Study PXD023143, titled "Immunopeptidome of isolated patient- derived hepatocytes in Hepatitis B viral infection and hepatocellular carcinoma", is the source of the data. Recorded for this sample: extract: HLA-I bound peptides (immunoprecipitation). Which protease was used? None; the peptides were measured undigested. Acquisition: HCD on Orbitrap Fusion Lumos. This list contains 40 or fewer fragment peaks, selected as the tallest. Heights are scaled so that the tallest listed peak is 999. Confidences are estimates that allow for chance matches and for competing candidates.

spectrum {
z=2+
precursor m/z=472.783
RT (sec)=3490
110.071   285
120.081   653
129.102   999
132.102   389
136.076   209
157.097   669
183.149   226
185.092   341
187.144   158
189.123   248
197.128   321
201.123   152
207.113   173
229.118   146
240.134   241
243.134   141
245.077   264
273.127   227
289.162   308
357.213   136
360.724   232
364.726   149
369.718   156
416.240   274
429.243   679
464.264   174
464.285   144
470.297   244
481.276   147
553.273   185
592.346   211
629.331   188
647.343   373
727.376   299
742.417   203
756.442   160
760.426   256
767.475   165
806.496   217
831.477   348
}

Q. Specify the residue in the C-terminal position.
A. That is leucine or isoleucine (L/I).

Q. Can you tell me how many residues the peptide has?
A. Peptide length = 8 residues.

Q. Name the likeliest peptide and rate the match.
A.
- [Gln->pyro-Glu]-QIKQKFGL [99%]

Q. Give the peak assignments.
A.
120.081 Imm-F
132.102 y1
189.123 y2
197.128 a2
207.113 b2-H2O
360.724 y6++
369.718 b6-H2O++
464.264 precursor-NH3++
464.285 y4
481.276 b4
592.346 y5
756.442 b6

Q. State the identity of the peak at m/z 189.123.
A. For m/z 189.123, the assignment is y2: the last 2 residues (GL), charge 1+.

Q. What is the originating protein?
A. BTB/POZ domain-containing protein 16 (BTBD16, Q32M84), residues 469 to 476.

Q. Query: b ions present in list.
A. b4 and b6.